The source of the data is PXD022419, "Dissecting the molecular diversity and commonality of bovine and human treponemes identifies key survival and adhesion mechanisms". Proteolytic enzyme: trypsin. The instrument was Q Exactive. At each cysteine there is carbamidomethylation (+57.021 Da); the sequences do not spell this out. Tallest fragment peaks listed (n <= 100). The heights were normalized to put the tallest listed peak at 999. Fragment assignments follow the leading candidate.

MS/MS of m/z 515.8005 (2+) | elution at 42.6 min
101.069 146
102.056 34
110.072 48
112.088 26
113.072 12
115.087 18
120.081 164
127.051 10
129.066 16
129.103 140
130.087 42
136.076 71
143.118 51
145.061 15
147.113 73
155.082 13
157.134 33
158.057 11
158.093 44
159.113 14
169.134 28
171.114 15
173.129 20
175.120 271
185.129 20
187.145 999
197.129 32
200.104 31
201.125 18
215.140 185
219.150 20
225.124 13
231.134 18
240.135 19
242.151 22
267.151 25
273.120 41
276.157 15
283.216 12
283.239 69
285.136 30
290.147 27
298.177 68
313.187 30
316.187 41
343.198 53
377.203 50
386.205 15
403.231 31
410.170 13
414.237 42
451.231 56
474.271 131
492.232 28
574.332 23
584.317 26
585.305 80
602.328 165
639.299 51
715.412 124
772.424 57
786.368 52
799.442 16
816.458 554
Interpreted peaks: 175.120 [y1 +R], 290.147 [y2 +D], 403.231 [y3 +I], 474.271 [y4 +A], 602.328 [y5 +Q], 715.412 [y6 +L], 816.458 [y7 +T], 215.140 [b2 +TI], 316.187 [b3 +T], 158.093 [y1-NH3], 273.120 [y2-NH3], 386.205 [y3-NH3], 584.317 [y5-H2O], 585.305 [y5-NH3], 197.129 [b2-H2O], 298.177 [b3-H2O], 187.145 [a2], 157.134 [int. AI-CO], 185.129 [int. AI], 200.104 [int. QA], 242.151 [int. LQ], 313.187 [int. LQA], 343.198 [int. TLQ], 414.237 [int. TLQA], 112.088 [Imm-R-NH3]
Sequence: TITLQAIDR (0.99)
Formula: C44H79N13O15
Theoretical neutral mass: 1029.5819 Da
Error: +4.4 ppm
Further peaks fit a co-eluting peptide: GSVFFDTEK, 2+, precursor 515.25. Ions: 145.061 [b2], 147.113 [y1], 276.157 [y2], 377.203 [y3], 492.232 [y4], 639.299 [y5], 786.368 [y6]